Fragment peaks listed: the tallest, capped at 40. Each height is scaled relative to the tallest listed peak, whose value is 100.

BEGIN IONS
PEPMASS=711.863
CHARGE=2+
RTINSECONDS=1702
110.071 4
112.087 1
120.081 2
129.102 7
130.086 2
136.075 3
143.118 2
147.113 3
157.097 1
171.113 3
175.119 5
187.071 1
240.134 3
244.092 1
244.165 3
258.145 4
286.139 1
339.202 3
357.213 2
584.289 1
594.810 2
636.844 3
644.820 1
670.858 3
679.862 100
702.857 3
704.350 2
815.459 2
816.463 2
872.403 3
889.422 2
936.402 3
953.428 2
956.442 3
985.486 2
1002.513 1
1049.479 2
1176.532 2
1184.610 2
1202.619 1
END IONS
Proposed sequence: VASVLGTM[Oxidation]EMGRR
Certainty: 0.50
Alternatives: VASVLGTMEM[Oxidation]GRR (0.40)
These differ only in where the modification sits.
From protein: Aflatoxin B1 aldehyde reductase member 2 (AKR7A2, O43488); Organism: Homo sapiens; Observed mass: 1421.711 Da
Peak identities (top candidate):
679.862,precursor-CH4SO++
175.119,y1+
258.145,b3+
936.402,y8-NH3+
240.134,b3-H2O+
171.113,b2+
339.202,b4-H2O+
702.857,precursor-H2O++
143.118,a2+
953.428,y8+
1049.479,y9-NH3+
357.213,b4+
1184.610,b12-CH4SO+
1002.513,y9-CH4SO+
112.087,Imm-R-NH3

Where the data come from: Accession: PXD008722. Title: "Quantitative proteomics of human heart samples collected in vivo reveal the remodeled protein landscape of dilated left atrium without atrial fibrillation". Sample species: Homo sapiens. Conditions of this sample: material: right atrium biopsy; clinical group: mitral valve regurgitation; fraction: 11. Digest: trypsin. Peptides were fragmented with HCD and the spectra were recorded on Q Exactive.